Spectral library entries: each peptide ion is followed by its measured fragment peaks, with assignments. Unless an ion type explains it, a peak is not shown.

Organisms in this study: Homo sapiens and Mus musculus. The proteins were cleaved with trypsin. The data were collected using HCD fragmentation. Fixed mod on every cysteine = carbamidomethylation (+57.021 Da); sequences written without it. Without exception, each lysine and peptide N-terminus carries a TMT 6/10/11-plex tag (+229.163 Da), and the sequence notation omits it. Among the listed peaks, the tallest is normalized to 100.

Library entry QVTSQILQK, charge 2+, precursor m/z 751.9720
    216.097 <3> "internal SQ"
    230.170 <100> "intact tag"
    330.233 <13> "a1"
    358.229 <44> "b1"
    376.276 <32> "y1"
    429.299 <7> "a2"
    457.298 <19> "b2"
    504.335 <16> "y2"
    558.345 <10> "b3"
    617.416 <16> "y3"
    645.379 <23> "b4"
    730.490 <9> "y4"
    742.957 <3> "precursor-H2O++"
    743.455 <6> "precursor-NH3++"
    745.443 <24> "a5"
    755.418 <5> "b5-H2O"
    773.438 <28> "b5"
    886.519 <16> "b6"
    945.587 <6> "y6"
    999.604 <7> "b7"
    1046.646 <10> "y7"
    1127.684 <3> "b8"
    1145.705 <8> "y8"
Probability: 0.99

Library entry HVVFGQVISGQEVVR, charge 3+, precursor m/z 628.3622
    110.071 <12> "immonium H"
    120.081 <22> "immonium F"
    158.092 <3> "y1-NH3"
    173.128 <3> "internal IS-CO"
    175.119 <27> "y1"
    177.102 <2> "internal FG-CO"
    183.113 <5> "internal IS-H2O"
    186.087 <13> "internal GQ"
    200.139 <2> "internal QV-CO"
    201.123 <4> "internal IS"
    205.097 <12> "internal FG"
    219.149 <2> "internal VF-CO"
    228.133 <2> "internal QV"
    230.114 <3> "internal QE-CO"
    230.170 <27> "intact tag"
    233.652 <7> "b2++"
    247.143 <2> "internal VF"
    257.161 <4> "y2-NH3"
    258.108 <3> "internal QE"
    273.119 <5> "internal SGQ"
    274.187 <5> "y2"
    283.186 <16> "b3++"
    285.157 <2> "internal GQV"
    315.131 <7> "internal GQE"
    333.156 <15> "internal FGQ"
    339.234 <5> "a1"
    356.229 <2> "y3-NH3"
    356.720 <13> "b4++"
    367.229 <54> "b1"
    373.255 <9> "y3"
    385.232 <13> "b5++"
    402.162 <11> "internal SGQE"
    414.198 <2> "internal GQEV"
    438.302 <7> "a2"
    449.260 <28> "b6++"
    466.297 <73> "b2"
    498.795 <5> "b7++"
    502.298 <7> "y4"
    537.371 <6> "a3"
    565.365 <85> "b3"
    630.357 <7> "y5"
    670.350 <3> "y6-NH3"
    684.442 <6> "a4"
    687.377 <38> "y6"
    712.432 <19> "b4"
    756.397 <3> "y7-H2O"
    757.386 <6> "y7-NH3"
    769.454 <28> "b5"
    774.408 <100> "y7"
    887.492 <74> "y8"
    897.512 <44> "b6"
    986.559 <19> "y9"
    996.576 <10> "b7"
    1097.600 <2> "y10-NH3"
    1171.646 <4> "y11"
    1318.698 <2> "y12"
Probability: 0.99

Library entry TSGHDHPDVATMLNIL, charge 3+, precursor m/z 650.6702
    110.071 <2> "immonium H"
    200.139 <5> "internal LN-CO"
    213.087 <5> "internal PD"
    228.134 <6> "internal LN"
    230.170 <15> "intact tag"
    233.096 <2> "internal TM"
    245.186 <4> "y2"
    312.156 <5> "internal PDV"
    331.217 <2> "b1"
    383.192 <2> "internal PDVA"
    432.711 <12> "b6++"
    538.750 <32> "b8++"
    588.284 <21> "b9++"
    614.795 <3> "b10-H2O++"
    623.804 <30> "b10++"
    665.322 <100> "b11-H2O++"
    674.326 <32> "b11++"
    727.355 <15> "b5"
    730.842 <16> "b12-H2O++"
    739.845 <16> "b12++"
    796.386 <9> "b13++"
    836.420 <4> "a6"
    844.400 <2> "b14-H2O++"
    853.408 <15> "b14++"
    864.414 <21> "b6"
Probability: 0.99

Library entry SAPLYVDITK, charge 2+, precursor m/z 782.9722
    136.075 <6> "immonium Y"
    183.149 <3> "internal PL-CO"
    211.144 <8> "internal PL"
    230.170 <100> "intact tag"
    289.207 <9> "a1"
    317.203 <41> "b1"
    360.245 <27> "a2"
    370.228 <3> "b2-H2O"
    374.210 <6> "internal PLY"
    376.277 <32> "y1"
    388.241 <55> "b2"
    477.326 <21> "y2"
    485.293 <4> "b3"
    570.385 <9> "a4"
    588.305 <8> "internal PLYVD"
    590.411 <32> "y3"
    598.379 <19> "b4"
    705.437 <23> "y4"
    733.445 <8> "a5"
    761.442 <22> "b5"
    773.973 <4> "precursor-H2O++"
    804.508 <16> "y5"
    860.513 <9> "b6"
    967.575 <12> "y6"
    975.544 <25> "b7"
    1080.654 <4> "y7"
    1177.715 <29> "y8"
    1189.675 <5> "b9"
Probability: 0.99